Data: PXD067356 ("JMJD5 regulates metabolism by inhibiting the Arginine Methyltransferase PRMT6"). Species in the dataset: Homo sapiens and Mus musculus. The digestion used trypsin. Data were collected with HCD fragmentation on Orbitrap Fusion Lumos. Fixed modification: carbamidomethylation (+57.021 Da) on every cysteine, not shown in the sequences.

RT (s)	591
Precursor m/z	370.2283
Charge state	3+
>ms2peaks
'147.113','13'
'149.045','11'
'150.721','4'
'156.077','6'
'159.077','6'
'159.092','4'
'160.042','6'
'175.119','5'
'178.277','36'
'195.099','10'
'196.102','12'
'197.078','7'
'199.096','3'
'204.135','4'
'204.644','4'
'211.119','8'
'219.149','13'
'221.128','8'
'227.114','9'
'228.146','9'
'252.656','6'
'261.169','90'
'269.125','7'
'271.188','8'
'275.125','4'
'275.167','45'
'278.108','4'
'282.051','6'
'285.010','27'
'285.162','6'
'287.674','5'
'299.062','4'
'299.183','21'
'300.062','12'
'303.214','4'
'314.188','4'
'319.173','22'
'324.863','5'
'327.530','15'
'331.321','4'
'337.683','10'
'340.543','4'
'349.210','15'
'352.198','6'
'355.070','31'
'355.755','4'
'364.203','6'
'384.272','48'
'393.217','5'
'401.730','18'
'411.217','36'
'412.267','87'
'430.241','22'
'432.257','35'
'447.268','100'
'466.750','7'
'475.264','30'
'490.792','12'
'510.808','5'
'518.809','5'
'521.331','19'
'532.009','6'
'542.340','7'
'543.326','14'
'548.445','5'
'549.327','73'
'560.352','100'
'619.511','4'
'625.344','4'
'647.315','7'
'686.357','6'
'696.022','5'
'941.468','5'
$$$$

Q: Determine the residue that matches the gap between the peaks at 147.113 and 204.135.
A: Subtraction gives 57.022, which matches the residue mass of glycine (G) (57.021).

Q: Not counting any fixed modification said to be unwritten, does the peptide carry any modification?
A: Negative.

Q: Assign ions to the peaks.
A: 147.113 y1 +K, 204.135 y2 +G, 447.268 y4 +SR, 560.352 y5 +I, 349.210 y6^2 +H, 228.146 b2 +AR, 299.183 b3 +A, 412.267 b4 +L, 549.327 b5 +H, 275.167 b5^2, 430.241 y4-17, 542.340 y5-18, 543.326 y5-17, 510.808 y9-17^2, 211.119 b2-17, 271.188 a3, 384.272 a4, 521.331 a5

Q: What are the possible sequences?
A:
#1 ARALHISRGK 99%